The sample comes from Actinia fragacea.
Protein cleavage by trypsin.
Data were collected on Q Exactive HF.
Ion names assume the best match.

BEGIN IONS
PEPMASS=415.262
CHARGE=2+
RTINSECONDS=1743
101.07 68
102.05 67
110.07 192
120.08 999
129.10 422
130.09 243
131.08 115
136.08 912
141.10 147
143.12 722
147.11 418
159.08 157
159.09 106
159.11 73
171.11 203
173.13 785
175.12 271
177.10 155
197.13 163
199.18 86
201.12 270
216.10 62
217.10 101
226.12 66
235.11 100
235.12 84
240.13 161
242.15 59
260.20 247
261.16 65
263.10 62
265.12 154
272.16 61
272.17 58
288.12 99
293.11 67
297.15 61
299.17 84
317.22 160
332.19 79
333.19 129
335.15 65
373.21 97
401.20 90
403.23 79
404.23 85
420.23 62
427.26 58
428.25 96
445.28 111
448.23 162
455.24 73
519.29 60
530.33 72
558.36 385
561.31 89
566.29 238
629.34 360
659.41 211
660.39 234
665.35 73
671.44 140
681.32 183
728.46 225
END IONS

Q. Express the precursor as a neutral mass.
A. 828.509 Da, found by subtracting 1.00728 from the m/z and multiplying the difference by 2.

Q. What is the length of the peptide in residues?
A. The peptide is 8 residues long.

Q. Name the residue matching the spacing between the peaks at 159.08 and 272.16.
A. The residue matching the gap of 113.08 is leucine or isoleucine (L/I), residue mass 113.08.

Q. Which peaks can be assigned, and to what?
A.
y1 +K	147.11
y2 +L	260.20
y3 +G	317.22
y4 +Q	445.28
y5 +I	558.36
y6 +I	671.44
y7 +G	728.46
b2 +TG	159.08
b3 +I	272.16
y1-H2O	129.10
y1-NH3	130.09
y4-H2O	427.26
y4-NH3	428.25
a2	131.08
internal IQG	299.17
imm. Q	101.07

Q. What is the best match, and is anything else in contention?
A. TGIIQGLK (prob. 0.99)

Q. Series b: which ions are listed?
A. b2 and b3.

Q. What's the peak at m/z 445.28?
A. The peak at m/z 445.28 is the ion y4, which here means the last 4 residues (QGLK), charge 1+.